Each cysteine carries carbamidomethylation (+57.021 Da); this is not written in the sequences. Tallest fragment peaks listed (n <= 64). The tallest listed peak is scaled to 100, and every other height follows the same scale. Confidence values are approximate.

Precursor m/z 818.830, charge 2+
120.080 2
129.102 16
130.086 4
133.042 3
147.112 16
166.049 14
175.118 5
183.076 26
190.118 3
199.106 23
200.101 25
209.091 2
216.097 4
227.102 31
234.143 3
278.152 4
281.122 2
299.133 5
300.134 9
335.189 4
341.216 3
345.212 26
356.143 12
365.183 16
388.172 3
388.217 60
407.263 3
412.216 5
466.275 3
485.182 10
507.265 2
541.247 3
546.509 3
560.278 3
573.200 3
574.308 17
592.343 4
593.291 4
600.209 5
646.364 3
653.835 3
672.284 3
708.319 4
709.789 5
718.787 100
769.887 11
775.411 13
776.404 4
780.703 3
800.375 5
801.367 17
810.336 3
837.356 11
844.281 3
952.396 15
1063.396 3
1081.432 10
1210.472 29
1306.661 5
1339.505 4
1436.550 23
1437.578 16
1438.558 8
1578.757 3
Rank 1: AQPEEEDEDEVSMK via the M+1 peak [highly likely, 90%]
Mods: none; Calculated mass: 1634.6618 Da; Intensity explained: 57%; Protein: FK506-binding protein 15 (FKBP15, Q5T1M5); Location: 1184-1197; Protein's organism: Homo sapiens; Neutral mass: 1635.645 Da (M+1 peak); Order not fixed by the main ion series: A1-Q2, E10-V11
Matched peaks:
147.112	y1
278.152	y2
365.183	y3
593.291	y5
708.319	y6
837.356	y7
952.396	y8
1081.432	y9
1210.472	y10
1339.505	y11
1436.550	y12
718.787	y12^2+
200.101	b2
129.102	y1-H2O
130.086	y1-NH3
709.789	y12-H2O^2+
183.076	b2-NH3
199.106	int PE-CO
209.091	int PE-H2O
227.102	int PE
356.143	int PEE
485.182	int PEEE
600.209	int PEEED

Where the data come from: Species of origin: Homo sapiens. Recorded for this sample: material: glioblastoma cell line cells. Acquired with HCD fragmentation.